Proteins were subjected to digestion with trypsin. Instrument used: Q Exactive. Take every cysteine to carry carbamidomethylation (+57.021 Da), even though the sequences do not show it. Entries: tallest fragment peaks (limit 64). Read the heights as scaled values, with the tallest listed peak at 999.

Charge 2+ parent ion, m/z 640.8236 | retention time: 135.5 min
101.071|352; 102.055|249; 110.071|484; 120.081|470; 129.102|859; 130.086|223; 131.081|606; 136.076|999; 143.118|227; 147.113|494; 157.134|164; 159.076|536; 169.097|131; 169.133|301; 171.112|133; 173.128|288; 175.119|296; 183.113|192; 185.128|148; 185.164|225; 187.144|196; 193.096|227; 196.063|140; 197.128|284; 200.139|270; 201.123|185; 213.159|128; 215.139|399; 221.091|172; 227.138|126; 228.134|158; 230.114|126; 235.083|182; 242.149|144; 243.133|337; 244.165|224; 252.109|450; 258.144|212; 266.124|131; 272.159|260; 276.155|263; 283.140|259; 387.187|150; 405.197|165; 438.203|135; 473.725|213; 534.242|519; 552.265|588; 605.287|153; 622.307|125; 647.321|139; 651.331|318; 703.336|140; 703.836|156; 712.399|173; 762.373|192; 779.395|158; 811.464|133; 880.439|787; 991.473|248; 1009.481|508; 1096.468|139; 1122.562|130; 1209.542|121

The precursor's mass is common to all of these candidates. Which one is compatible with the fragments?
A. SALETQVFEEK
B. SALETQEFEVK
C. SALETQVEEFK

(A)

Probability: 99%
What each peak is:
147.113 → y1
276.155 → y2
405.197 → y3
552.265 → y4
651.331 → y5
779.395 → y6
880.439 → y7
1009.481 → y8
1122.562 → y9
159.076 → b2
272.159 → b3
129.102 → y1-H2O
130.086 → y1-NH3
258.144 → y2-H2O
387.187 → y3-H2O
762.373 → y6-NH3
991.473 → y8-H2O
131.081 → a2
244.165 → a3
101.071 → immonium Q
102.055 → immonium E
120.081 → immonium F